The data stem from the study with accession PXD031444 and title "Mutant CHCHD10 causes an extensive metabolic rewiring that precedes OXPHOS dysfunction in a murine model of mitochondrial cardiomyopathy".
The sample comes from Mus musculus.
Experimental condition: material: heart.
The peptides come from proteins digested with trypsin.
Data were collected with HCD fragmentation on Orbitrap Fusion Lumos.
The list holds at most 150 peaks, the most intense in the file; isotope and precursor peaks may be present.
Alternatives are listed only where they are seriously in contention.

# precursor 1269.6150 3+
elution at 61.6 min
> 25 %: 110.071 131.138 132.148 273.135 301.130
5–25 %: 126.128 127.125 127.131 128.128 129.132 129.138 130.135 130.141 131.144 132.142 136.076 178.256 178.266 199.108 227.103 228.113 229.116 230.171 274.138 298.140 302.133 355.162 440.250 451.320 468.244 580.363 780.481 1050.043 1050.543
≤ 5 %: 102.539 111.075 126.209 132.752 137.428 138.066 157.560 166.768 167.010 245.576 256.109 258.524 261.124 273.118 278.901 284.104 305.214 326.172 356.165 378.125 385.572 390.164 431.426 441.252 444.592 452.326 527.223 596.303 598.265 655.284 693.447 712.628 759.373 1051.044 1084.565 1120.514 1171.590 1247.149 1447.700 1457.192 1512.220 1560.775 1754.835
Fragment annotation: 451.320 is y1 +K[TMTpro], 580.363 is y2 +E, 693.447 is y3 +L, 780.481 is y4 +S, 1084.565 is y7 +GSC[Carbamidomethyl], 1171.590 is y8 +S, 1447.700 is y10 +EF, 1560.775 is y11 +I, 1050.043 is y16++, 301.130 is b2 +HY, 527.223 is b4 +PE, 598.265 is b5 +A, 655.284 is b6 +G, 273.135 is a2, 199.108 is int. PE-CO, 227.103 is int. PE, 229.116 is int. LD, 261.124 is int. YP, 298.140 is int. PEA, 326.172 is int. PLD, 355.162 is int. PEAG, 390.164 is int. YPE, 468.244 is int. PEAGI, 596.303 is int. PEAGIQ, 110.071 is imm. H, 136.076 is imm. Y, 305.214 is intact tag, 126.128 is reporter ion, 127.125 is reporter ion, 127.131 is reporter ion, 128.128 is reporter ion, 129.132 is reporter ion, 129.138 is reporter ion, 130.135 is reporter ion, 130.141 is reporter ion, 131.138 is reporter ion, 131.144 is reporter ion, 132.142 is reporter ion, 132.148 is reporter ion, 111.075 is imm. H isotope, 274.138 is a2 isotope, 302.133 is b2 isotope, 356.165 is int. PEAG isotope, 452.326 is y1 isotope, 1050.543 is y16++ isotope, 1051.044 is y16++ 2nd isotope
Sequence: HYPEAGIQYSSTTTGDGRPLDIEFSGSC[Carbamidomethyl]SLEK[TMTpro]
P(correct): 0.90
Modifications: carbamidomethylation on C28 and a TMTpro tag on K32
Formula: C158[13C]7H253N41[15N]2O58S
Calculated monoisotopic mass: 3805.8066 Da
Protein's organism: Mus musculus